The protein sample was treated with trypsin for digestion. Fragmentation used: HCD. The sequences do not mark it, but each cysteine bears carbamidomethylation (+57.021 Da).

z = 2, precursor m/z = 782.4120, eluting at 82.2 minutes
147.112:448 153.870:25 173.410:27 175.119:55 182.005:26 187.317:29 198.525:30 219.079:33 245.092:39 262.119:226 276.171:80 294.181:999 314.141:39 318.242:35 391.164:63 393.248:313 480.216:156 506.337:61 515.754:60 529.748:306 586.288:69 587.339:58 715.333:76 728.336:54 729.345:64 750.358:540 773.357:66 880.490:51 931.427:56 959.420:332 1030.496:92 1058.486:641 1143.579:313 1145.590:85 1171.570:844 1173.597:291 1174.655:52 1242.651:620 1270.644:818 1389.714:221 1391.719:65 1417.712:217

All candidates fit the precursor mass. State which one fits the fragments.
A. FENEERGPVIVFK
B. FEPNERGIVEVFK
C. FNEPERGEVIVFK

It is C, FNEPERGEVIVFK.

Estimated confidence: high
Fragment ions: {"y1+ +K": 147.112, "y2+ +F": 294.181, "y3+ +V": 393.248, "y4+ +I": 506.337, "y10++": 587.339, "b2+ +FN": 262.119, "b3+ +E": 391.164, "b6+ +PER": 773.357, "b8+ +GE": 959.420, "b8++": 480.216, "b9+ +V": 1058.486, "b9++": 529.748, "b10+ +I": 1171.570, "b10++": 586.288, "b11+ +V": 1270.644, "b12+ +F": 1417.712, "y2-H2O+": 276.171, "b2-NH3+": 245.092, "a8+": 931.427, "a9+": 1030.496, "a10+": 1143.579, "a11+": 1242.651, "a12+": 1389.714}